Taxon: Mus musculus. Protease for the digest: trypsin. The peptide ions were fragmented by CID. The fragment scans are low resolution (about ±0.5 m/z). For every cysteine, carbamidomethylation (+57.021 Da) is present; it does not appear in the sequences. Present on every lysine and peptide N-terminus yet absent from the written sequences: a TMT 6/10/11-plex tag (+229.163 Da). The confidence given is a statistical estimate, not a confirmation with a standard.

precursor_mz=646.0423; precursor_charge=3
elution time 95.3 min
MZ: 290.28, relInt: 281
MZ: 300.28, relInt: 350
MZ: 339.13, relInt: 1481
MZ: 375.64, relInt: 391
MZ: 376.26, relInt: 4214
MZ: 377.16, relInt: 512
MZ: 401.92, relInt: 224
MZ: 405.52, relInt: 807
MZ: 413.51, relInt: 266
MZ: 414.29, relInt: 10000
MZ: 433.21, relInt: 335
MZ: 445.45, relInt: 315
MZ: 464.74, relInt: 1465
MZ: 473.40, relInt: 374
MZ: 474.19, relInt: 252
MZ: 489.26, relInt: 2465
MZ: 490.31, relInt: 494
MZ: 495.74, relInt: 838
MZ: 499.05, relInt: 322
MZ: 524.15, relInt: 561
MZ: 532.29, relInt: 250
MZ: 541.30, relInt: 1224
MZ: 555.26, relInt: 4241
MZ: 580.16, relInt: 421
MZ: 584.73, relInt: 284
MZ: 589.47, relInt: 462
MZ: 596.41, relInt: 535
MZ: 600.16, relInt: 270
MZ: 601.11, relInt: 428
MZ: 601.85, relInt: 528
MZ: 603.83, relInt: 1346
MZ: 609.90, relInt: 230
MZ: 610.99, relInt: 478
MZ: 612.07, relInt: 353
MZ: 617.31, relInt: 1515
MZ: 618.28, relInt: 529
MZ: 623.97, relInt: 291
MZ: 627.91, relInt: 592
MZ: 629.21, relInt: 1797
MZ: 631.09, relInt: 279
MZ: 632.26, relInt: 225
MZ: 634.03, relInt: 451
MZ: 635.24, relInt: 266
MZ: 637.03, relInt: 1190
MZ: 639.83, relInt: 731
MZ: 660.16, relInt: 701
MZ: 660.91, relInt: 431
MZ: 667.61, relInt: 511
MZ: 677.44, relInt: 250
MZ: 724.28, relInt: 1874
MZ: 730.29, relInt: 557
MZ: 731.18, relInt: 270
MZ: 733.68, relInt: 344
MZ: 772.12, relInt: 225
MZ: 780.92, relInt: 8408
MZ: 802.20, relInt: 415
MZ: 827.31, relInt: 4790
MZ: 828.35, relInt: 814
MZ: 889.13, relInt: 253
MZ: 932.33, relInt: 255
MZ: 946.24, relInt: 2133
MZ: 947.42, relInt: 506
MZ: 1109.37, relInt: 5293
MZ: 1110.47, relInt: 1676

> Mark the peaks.
376.26: y1, 377.16: y1 M+1, 414.29: y5^2+, 464.74: b7-H2O^2+, 489.26: y2, 490.31: y2 M+1, 495.74: y6^2+, 524.15: y7^2+, 555.26: b8^2+, 600.16: b3, 603.83: b9^2+ or y9^2+, 617.31: y3, 618.28: y3 M+1, 724.28: b11^2+, 730.29: y4, 780.92: b12^2+, 802.20: b5, 827.31: y5, 828.35: y5 M+1, 946.24: b7, 947.42: b7 M+1, 1109.37: b8, 1110.47: b8 M+1

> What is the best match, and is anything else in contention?
AWLMASGYPLQLK
ID confidence: very high, 99%